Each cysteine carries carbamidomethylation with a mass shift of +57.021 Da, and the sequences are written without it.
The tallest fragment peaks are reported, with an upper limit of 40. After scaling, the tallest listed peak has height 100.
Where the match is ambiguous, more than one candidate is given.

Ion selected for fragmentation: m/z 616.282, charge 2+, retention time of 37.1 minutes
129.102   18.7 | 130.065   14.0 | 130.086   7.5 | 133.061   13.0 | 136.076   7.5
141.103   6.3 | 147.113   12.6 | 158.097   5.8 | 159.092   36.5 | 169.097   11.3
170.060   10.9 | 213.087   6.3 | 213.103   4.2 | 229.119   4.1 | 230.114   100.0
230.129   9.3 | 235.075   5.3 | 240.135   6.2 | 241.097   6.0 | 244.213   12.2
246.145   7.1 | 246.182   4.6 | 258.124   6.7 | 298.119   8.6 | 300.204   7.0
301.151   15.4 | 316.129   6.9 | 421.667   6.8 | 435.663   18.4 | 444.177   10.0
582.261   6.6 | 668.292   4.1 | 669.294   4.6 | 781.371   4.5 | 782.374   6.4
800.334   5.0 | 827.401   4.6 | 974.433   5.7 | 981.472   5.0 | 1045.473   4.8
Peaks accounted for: 133.061 y1, 246.145 y2, 827.401 y8, 974.433 y9, 1045.473 y10, 258.124 b2, 444.177 b8^2, 229.119 y2-NH3, 981.472 y10-CH4SO, 435.663 b8-NH3^2, 230.129 a2, 159.092 imm(W)
Proposed peptide: WAM[+15.9949]NSGSHVIN, 99%
Theoretical neutral mass: 1230.5452 Da; Explained intensity: 28%; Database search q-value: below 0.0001; Residues the ladder does not order: N4-H8

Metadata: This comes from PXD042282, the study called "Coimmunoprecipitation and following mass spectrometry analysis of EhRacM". organism=Entamoeba histolytica HM-1:IMSS. The sample: strain: HM-1:IMSS; material: trophozoites; genotype: HA-EhRacM overexpression; treatment: DSP crosslinking; medium: BIS medium; extract: anti-HA co-immunoprecipitation eluate. enzyme=trypsin. Mass spectrometer used: Orbitrap Fusion Lumos.